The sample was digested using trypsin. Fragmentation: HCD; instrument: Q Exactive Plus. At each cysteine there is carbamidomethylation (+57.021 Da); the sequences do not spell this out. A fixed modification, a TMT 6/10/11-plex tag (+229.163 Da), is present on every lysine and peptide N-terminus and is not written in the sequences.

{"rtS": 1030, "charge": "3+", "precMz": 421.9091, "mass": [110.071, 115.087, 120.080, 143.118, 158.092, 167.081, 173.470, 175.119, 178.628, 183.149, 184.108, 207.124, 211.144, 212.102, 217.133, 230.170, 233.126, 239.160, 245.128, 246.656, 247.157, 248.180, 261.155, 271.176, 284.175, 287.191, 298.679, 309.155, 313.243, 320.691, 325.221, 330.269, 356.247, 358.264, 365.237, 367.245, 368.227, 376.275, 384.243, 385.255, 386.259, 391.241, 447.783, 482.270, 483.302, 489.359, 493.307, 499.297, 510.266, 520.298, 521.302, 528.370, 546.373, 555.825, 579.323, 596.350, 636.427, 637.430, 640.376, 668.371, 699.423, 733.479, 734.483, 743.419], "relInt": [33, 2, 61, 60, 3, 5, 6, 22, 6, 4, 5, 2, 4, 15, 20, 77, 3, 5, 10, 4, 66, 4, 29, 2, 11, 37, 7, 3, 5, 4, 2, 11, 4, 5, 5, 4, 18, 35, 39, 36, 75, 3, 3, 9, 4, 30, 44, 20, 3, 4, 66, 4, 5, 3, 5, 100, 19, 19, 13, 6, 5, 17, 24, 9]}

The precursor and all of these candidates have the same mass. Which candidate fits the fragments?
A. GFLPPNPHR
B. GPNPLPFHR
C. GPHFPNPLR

It's C: GPHFPNPLR. Matching the b and y ions to the spectrum gives 2 for A, 3 for B and 11 for C.

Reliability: confident, 99%
Explained peaks:
m/z 110.071: H immonium
m/z 120.080: F immonium
m/z 158.092: y1-NH3
m/z 175.119: y1
m/z 183.149: int(PL-CO)
m/z 184.108: int(PN-CO)
m/z 211.144: int(PL)
m/z 212.102: int(PN)
m/z 217.133: int(FP-CO)
m/z 230.170: cleaved tag
m/z 245.128: int(FP)
m/z 261.155: b3²⁺
m/z 271.176: y2-NH3
m/z 287.191: b1
m/z 298.679: y5²⁺
m/z 309.155: int(PNP)
m/z 356.247: a2
m/z 367.245: y3-H2O
m/z 368.227: y3-NH3
m/z 384.243: b2
m/z 385.255: y3
m/z 482.270: y4-NH3
m/z 493.307: a3
m/z 499.297: y4
m/z 521.302: b3
m/z 579.323: y5-NH3
m/z 596.350: y5
m/z 640.376: a4
m/z 668.371: b4
m/z 743.419: y6